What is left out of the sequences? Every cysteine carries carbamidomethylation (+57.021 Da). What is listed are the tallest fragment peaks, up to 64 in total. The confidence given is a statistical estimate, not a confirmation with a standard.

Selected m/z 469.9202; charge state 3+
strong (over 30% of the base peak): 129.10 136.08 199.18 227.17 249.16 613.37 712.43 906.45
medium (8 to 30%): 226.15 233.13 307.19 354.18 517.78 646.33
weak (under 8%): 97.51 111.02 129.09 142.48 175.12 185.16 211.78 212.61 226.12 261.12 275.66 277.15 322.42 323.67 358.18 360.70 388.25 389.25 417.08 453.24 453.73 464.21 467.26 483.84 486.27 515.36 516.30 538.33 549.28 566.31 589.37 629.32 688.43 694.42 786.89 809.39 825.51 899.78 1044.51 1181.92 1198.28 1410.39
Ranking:
1) YLPKPYPCTIR - 99%
PTMs: only the fixed ones; Calculated monoisotopic mass: 1406.7380 Da; Matched intensity: 51%; Cleavages seen: 8 of 10; Order taken from the database: Y1-L2, T9-I10
Peaks accounted for: 136.08 = Imm-Y; 175.12 = y1; 226.15 = int PK; 233.13 = int PY-28; 249.16 = a2; 261.12 = int PY; 277.15 = b2; 323.67 = y5^2+; 389.25 = y3; 453.73 = y7^2+; 486.27 = int PKPY; 517.78 = y8^2+; 549.28 = y4; 646.33 = y5; 809.39 = y6; 906.45 = y7

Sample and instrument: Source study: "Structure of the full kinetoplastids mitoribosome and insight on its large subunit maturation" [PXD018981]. Species in the dataset: Leishmania tarentolae and Trypanosoma cruzi cruzi. Protease: trypsin. Instrument | Q Exactive.